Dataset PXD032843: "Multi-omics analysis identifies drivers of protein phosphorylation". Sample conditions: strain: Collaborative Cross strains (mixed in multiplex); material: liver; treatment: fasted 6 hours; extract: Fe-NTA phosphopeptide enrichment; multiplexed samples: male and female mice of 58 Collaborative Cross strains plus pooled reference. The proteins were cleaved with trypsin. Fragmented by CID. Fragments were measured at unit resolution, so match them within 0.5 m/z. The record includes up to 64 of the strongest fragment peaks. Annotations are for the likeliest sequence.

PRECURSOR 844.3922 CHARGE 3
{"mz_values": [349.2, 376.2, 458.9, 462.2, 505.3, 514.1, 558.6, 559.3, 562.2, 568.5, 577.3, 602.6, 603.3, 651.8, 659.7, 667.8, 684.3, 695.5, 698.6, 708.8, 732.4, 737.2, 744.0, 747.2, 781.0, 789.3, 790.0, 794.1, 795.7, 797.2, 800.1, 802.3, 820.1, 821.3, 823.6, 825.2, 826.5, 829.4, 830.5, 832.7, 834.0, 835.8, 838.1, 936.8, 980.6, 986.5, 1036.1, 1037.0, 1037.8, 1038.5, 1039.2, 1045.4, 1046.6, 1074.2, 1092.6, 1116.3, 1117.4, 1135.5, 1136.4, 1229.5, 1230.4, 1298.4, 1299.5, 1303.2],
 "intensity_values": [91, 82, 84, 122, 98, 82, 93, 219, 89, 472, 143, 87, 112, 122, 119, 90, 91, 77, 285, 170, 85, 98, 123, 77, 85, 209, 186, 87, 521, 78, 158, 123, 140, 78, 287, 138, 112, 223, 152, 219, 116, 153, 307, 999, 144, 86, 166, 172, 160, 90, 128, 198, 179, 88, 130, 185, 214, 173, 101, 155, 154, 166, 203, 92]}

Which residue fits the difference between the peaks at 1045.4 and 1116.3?
The interval measures 70.9 and matches alanine (A), residue mass 71.0.

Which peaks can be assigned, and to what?
y10++ 568.5
y7 838.1
b10++ or b11-H3PO4++ 698.6
b5 829.4
b7 1045.4
b8 1116.3
y10 or b18++ 1135.5
b10-H3PO4 1298.4
b9 1229.5
b5 isotope 830.5
y5 577.3
y13++ 744.0
y4 462.2
y11++ 651.8
y6 737.2
y3 349.2
y9 1038.5
b16-H3PO4++ 986.5
b11++ 747.2

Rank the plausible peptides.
{"[TMT6plex]-QEDLNSEALS[Phospho]PSITC[Carbamidomethyl]DLSSR": "very strong, 98%"}